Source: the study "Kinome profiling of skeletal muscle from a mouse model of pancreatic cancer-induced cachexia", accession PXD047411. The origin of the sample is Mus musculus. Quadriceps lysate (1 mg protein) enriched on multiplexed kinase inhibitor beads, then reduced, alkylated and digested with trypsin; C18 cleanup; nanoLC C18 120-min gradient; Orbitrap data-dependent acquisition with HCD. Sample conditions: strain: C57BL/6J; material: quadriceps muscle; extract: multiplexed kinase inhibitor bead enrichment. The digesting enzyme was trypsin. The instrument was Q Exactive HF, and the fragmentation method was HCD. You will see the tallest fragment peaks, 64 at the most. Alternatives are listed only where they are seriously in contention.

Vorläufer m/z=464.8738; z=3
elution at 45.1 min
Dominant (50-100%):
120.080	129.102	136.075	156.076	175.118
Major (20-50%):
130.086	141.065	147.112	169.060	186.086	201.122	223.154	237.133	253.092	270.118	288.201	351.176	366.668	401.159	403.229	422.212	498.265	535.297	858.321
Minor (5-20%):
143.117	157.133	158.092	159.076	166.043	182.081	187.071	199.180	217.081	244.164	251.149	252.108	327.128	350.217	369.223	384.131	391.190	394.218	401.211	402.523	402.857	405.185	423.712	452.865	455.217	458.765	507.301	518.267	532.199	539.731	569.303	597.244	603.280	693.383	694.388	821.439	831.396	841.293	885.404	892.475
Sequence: ANVHIPNDMMNH - 99%
Mods: none
Monoisotopic mass: 1391.6074 Da
Precursor error: -5.6 ppm
Explained intensity: 34%
Protein: Nebulin (Neb, A0A571BF58)
Organism: Mus musculus
Neutral mass: 1391.600 Da
Residues the ladder does not order: A1-N2, V3-H4, P6-D8
Peak identities: 156.076 -> y1, 270.118 -> y2, 401.159 -> y3, 532.199 -> y4, 858.321 -> y7, 186.086 -> b2, 422.212 -> b4, 535.297 -> b5, 252.108 -> y2-18, 253.092 -> y2-17, 384.131 -> y3-17, 841.293 -> y7-17, 169.060 -> b2-17, 405.185 -> b4-17, 518.267 -> b5-17, 158.092 -> a2, 394.218 -> a4, 507.301 -> a5, 327.128 -> internal-PND, 350.217 -> internal-VHI, 351.176 -> internal-NVH